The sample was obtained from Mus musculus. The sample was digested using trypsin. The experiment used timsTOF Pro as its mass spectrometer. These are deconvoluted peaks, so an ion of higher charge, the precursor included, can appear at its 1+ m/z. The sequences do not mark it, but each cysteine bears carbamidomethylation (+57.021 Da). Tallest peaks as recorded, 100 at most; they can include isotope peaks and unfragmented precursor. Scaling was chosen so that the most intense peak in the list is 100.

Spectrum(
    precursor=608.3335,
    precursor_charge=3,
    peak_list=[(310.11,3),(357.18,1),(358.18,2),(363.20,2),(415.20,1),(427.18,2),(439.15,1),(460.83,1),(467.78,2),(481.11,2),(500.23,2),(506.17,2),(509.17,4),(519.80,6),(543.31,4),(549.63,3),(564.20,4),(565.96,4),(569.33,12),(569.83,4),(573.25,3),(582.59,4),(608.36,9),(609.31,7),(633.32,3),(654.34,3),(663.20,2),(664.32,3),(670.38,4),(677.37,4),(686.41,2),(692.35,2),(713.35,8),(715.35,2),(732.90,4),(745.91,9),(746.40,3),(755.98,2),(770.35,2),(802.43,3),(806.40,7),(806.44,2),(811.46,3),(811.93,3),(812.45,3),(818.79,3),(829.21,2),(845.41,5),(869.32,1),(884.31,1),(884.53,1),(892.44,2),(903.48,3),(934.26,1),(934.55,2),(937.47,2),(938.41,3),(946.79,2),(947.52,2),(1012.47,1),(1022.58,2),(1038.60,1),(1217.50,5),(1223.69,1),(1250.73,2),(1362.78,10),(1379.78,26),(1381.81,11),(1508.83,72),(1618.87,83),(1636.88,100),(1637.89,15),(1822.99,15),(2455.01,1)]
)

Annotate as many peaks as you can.
y8 1038.60, y8++ 519.80, y9++ 569.33, y10 1250.73, y11 1379.78, y12 1508.83, y13 1636.88, b5 573.25, y6-NH3 806.44, y12-H2O++ 745.91, y12-NH3++ 746.40, y13-H2O 1618.87, b4-NH3 427.18, prec 1822.99, internal VQE 357.18, internal QEEI 500.23, y13 isotope 1637.89

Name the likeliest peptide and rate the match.
SVQEEIVSKHNQLRR (almost certain)

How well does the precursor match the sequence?
Compared with the calculated m/z (608.3343), the error amounts to -1.2 ppm.

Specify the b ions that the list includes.
b5.